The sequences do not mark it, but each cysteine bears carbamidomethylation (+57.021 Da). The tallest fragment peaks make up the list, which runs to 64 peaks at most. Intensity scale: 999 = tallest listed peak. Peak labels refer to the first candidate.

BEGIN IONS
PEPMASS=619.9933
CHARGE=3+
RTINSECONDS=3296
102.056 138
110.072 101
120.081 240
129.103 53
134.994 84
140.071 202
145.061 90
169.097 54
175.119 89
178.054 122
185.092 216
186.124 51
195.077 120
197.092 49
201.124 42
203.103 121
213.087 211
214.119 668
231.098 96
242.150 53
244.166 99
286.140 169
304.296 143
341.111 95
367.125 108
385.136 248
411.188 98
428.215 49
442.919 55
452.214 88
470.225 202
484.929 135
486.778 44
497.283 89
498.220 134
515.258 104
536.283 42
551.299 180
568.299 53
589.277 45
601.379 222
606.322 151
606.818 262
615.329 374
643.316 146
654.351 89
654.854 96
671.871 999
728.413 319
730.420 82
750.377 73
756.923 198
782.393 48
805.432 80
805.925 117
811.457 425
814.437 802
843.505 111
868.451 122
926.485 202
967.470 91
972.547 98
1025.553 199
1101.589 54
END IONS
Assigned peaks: y5 (601.38) | y6 +E (730.42) | y7 +L (843.51) | y8 +E (972.55) | y8++ (486.78) | y9 +E (1101.59) | y9++ (551.30) | y10++ +Q (615.33) | y11++ +L (671.87) | y12++ +L (728.41) | y13++ +G (756.92) | y14++ +N(deam) (814.44) | b2 +ET (231.10) | y1-H2O (129.10) | y10-H2O++ (606.32) | y10-NH3++ (606.82) | y14-H2O++ (805.43) | y14-NH3++ (805.93) | b2-H2O (213.09) | b4-H2O (385.14) | b5-H2O (498.22) | a1 (102.06) | a2 (203.10) | internal LQ (242.15) | internal N(deam)GL (286.14) | internal EGLQ (428.22)
Match: ETN(deam)GLLQEELEGLQRK [99%]
Mods: deamidation on N3; Elemental formula: C78H132N22O30; Calculated monoisotopic mass: 1856.9480 Da; Explained intensity: 52%; Cleavages seen: 10 of 15; Organism: Homo sapiens

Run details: Species: Homo sapiens. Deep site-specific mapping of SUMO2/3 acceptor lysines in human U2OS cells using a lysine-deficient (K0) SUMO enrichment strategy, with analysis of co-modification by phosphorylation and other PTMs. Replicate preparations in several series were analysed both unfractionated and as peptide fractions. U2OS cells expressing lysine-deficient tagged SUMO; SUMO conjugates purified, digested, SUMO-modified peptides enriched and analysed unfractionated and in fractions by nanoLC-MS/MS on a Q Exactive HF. Recorded for this sample: strain: U2OS; material: cells; method: Q Exactive HF; fraction: F2. The digestion used trypsin. Fragmentation type: HCD.